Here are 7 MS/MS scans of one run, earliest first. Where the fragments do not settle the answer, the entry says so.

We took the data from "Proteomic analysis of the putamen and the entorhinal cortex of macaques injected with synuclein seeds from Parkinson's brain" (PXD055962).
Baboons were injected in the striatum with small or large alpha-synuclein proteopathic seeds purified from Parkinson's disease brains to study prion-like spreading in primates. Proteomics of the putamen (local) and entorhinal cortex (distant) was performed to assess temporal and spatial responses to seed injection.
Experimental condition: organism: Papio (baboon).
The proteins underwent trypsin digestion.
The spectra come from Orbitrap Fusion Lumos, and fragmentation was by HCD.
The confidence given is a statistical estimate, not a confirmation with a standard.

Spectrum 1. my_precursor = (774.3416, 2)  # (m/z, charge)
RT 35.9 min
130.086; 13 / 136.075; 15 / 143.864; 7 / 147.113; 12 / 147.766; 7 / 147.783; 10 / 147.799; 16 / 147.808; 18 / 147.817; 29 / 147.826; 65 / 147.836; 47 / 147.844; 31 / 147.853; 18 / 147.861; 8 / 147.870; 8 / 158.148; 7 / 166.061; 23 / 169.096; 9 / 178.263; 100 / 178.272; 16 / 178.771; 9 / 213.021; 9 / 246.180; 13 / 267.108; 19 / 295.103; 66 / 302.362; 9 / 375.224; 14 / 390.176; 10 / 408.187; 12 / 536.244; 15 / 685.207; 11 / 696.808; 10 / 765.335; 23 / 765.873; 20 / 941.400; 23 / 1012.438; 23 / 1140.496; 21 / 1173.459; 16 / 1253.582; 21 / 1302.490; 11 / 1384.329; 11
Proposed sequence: [+27.9949]-HELQANC[+57.0215]YEEVK
Reliability: very likely
Mass error: -2.3 ppm
Intensity explained: 41%
Protein match: Cofilin 1 (A0A096P5B3)
Fragment annotation:
y1 +K: 147.113
y2 +V: 246.180
y3 +E: 375.224
y7: 941.400
y8 +A: 1012.438
y9 +Q: 1140.496
y10 +L: 1253.582
b1 +[+27.9949]-H: 166.061
b2 +E: 295.103
b3 +L: 408.187
b4 +Q: 536.244
b9: 1173.459
y1-NH3: 130.086
b3-H2O: 390.176
a2: 267.108
precursor-H2O++: 765.335
immonium Y: 136.075

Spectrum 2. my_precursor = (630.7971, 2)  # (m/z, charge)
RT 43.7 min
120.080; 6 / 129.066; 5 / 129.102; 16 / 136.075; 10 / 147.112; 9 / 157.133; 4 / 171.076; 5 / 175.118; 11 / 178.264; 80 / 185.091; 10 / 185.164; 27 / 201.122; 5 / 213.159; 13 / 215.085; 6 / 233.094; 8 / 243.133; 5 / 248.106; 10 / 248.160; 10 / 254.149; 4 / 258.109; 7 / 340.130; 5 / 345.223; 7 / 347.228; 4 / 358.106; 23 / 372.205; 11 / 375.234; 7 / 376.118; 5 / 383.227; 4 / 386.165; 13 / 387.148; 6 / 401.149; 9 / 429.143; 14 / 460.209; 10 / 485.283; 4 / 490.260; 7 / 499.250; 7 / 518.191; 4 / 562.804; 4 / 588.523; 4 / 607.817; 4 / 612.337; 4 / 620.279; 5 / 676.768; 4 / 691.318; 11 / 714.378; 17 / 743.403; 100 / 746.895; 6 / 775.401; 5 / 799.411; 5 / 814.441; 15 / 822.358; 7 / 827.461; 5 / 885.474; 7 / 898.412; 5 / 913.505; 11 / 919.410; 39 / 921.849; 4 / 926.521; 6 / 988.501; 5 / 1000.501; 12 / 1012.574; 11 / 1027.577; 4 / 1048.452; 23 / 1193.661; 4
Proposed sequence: EMDAAPGVDLSR
Reliability: near certain
Mass error: -1.5 ppm
Intensity explained: 33%
Fragment annotation:
y1 +R: 175.118
y3 +LS: 375.234
y4 +D: 490.260
y7 +PGV: 743.403
y7++: 372.205
y8 +A: 814.441
y9 +A: 885.474
y10 +D: 1000.501
b3 +EMD: 376.118
b5 +AA: 518.191
b3-H2O: 358.106
b4-H2O: 429.143
a2: 233.094
PGV internal: 254.149
DAA internal: 258.109

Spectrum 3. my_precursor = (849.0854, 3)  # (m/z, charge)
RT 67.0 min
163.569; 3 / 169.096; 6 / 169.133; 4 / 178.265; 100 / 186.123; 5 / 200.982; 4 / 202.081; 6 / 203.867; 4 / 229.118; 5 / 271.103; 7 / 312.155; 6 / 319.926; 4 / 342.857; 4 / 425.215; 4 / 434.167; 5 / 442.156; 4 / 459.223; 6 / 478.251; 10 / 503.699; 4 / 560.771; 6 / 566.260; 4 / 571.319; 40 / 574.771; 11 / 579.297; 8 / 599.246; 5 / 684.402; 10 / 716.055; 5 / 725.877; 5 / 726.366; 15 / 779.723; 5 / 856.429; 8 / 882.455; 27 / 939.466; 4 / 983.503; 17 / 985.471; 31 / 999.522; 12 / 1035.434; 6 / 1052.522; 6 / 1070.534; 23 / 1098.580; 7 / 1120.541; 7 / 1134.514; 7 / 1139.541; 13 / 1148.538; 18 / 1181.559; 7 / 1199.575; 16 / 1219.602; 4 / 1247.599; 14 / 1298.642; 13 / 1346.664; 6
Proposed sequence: IK[+57.0215]WGDAGAEYVVESTGVFTTTEK
Reliability: toss-up
Could also be: [+57.0215]-IKWGDAGAEYVVESTGVFTTTEK, long shot; IKWGD[+57.0215]AGAEYVVESTGVFTTTEK, long shot
Fragment annotation (first sequence):
y4: 478.251
y5 +T: 579.297
y6 +F: 726.366
y8 +GV: 882.455
y9 +T: 983.503
y10 +S: 1070.534
y11 +E: 1199.575
y12 +V: 1298.642
b8: 856.429
b9 +E: 985.471
b10 +Y: 1148.538
b10++: 574.771
b11 +V: 1247.599
b12 +V: 1346.664
y10-H2O: 1052.522
y11-H2O: 1181.559
b10-NH3++: 566.260
a10: 1120.541
a11: 1219.602
VE internal: 229.118

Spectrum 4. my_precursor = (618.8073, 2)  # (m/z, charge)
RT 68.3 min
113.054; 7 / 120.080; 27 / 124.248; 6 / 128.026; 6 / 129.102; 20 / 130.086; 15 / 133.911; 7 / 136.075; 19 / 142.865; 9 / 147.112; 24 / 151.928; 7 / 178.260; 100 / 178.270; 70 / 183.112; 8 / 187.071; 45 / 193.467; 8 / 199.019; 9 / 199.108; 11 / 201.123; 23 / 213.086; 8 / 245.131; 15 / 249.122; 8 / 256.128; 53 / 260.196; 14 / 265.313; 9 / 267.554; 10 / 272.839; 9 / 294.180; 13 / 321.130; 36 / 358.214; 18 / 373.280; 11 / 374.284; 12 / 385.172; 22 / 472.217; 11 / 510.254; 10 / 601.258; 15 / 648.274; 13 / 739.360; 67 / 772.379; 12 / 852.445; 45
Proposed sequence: [+27.9949]-GLGEISAASEFK
Reliability: very likely
Mass error: -2.7 ppm
Intensity explained: 37%
Protein match: Neural cell adhesion molecule 1 (NCAM1, A0A2I3NI70)
Fragment annotation:
y1 +K: 147.112
y2 +F: 294.180
y4 +SE: 510.254
y7 +SAA: 739.360
y8 +I: 852.445
b2 +[+27.9949]-GL: 199.108
b3 +G: 256.128
b4 +E: 385.172
y1-H2O: 129.102
y1-NH3: 130.086
immonium F: 120.080

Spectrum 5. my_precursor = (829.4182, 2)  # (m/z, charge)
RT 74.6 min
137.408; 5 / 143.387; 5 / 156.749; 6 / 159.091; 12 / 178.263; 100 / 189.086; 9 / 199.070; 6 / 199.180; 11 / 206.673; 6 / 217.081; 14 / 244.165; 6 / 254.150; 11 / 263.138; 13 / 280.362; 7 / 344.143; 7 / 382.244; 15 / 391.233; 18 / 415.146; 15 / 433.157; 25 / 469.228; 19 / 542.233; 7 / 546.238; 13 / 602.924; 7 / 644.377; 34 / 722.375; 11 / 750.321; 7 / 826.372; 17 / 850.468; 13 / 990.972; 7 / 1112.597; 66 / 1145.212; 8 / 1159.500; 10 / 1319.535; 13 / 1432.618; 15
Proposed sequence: DTTDLPEELPGVKPF
Reliability: very likely
Mass error: -1.7 ppm
Intensity explained: 48%
Protein match: Methylmalonyl-CoA mutase, mitochondrial (MMUT, A0A8I5NRA7)
Fragment annotation:
y2 +PF: 263.138
y3 +K: 391.233
y6 +PGV: 644.377
y10: 1112.597
b2 +DT: 217.081
b4 +TD: 433.157
b5 +L: 546.238
b2-H2O: 199.070
b4-H2O: 415.146
a2: 189.086
PGV internal: 254.150
PGVK internal: 382.244
LPEE internal: 469.228

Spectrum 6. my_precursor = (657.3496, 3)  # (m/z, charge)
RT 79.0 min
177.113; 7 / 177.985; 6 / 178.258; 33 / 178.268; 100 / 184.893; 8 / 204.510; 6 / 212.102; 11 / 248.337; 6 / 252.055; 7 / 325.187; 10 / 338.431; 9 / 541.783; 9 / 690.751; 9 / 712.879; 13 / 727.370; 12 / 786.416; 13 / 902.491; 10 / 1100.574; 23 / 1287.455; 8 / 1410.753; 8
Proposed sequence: LGLDFPNLPYLIDGTH[+57.0215]K
Reliability: long shot
Could also be: LGLDFPNLPYLID[+57.0215]GTHK, long shot
Fragment annotation (first sequence):
y6: 727.370
y9 +PYL: 1100.574
y12++ +PNL: 712.879
y13++ +F: 786.416
y9-H2O++: 541.783
PNL internal: 325.187

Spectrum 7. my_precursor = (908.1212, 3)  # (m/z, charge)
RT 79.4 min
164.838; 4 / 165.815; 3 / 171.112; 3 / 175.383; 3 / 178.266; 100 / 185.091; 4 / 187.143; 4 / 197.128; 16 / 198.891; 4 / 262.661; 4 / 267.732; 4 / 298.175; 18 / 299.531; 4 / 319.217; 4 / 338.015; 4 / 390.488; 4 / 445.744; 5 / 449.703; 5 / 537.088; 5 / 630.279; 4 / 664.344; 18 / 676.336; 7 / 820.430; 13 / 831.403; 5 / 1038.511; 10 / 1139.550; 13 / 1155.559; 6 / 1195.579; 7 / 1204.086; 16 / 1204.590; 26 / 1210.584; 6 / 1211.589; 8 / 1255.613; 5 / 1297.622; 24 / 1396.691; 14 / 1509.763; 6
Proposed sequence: LTTPTYGDLNHLVSATMSGVTTC[+57.0215]LR[+14.0157]
Reliability: long shot
Fragment annotation:
y5: 664.344
y7 +GV: 820.430
y9 +MS: 1038.511
y10 +T: 1139.550
y11 +A: 1210.584
y12 +S: 1297.622
y13 +V: 1396.691
y14 +L: 1509.763
y21++: 1155.559
y22++ +P: 1204.086
b2-H2O: 197.128
b3-H2O: 298.175
b11-H2O: 1195.579
a2: 187.143
y22++ iso1: 1204.590
y11 iso1: 1211.589